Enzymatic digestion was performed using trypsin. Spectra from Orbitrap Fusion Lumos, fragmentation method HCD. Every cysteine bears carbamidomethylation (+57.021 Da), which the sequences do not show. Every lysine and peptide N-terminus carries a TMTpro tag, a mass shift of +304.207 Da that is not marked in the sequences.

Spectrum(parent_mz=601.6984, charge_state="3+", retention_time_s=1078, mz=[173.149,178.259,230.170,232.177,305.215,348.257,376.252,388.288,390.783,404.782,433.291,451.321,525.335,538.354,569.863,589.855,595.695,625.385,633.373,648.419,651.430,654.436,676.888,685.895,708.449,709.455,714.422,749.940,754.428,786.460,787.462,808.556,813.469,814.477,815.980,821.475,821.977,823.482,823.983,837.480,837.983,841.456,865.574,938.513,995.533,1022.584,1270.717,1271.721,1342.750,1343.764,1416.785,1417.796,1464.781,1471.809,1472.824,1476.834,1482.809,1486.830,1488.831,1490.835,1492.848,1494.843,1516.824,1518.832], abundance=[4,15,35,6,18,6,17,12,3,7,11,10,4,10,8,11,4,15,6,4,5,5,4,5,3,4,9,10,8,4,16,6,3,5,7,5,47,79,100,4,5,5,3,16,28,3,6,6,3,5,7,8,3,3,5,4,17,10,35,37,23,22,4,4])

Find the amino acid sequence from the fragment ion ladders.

The precursor, m/z 601.6984 with charge state 3+, has neutral mass 1802.073 Da.

Take water plus a proton (19.018) as the start and read the y series from the C-terminus:
y1 451.321: +432.303 = K(+304.21)
y2 538.354: +87.033 = S
y3 625.385: +87.031 = S
y4 754.428: +129.043 = E
y5 841.456: +87.028 = S
y6 938.513: +97.057 = P
y7 995.533: +57.020 = G
Last y ion to whole peptide (MH+): 807.55 = a gap (could be A + K(+304.21), after taking off the terminal +304.21, in either order)

b ions, from the N-terminus, starting at a proton (1.007):
b1 376.252: +375.245 = A with the terminal +304.21
b2 808.556: +432.304 = K(+304.21)
b3 865.574: +57.018 = G

The matching peptide is AKGPSESSK; 1802.072 Da is its calculated mass.

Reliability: 99%
Explained peaks: 995.533 y7 | 305.215 cleaved tag | 376.252 b1 | 938.513 y6 | 625.385 y3 | 589.855 b6(2+) | 433.291 b3(2+) | 451.321 y1 | 538.354 y2 | 714.422 y8(2+) | 754.428 y4 | 404.782 b2(2+) | 348.257 a1 | 633.373 b7(2+) | 808.556 b2 | 841.456 y5 | 525.335 b5(2+) | 676.888 b8(2+) | 595.695 prec-H2O(3+) | 865.574 b3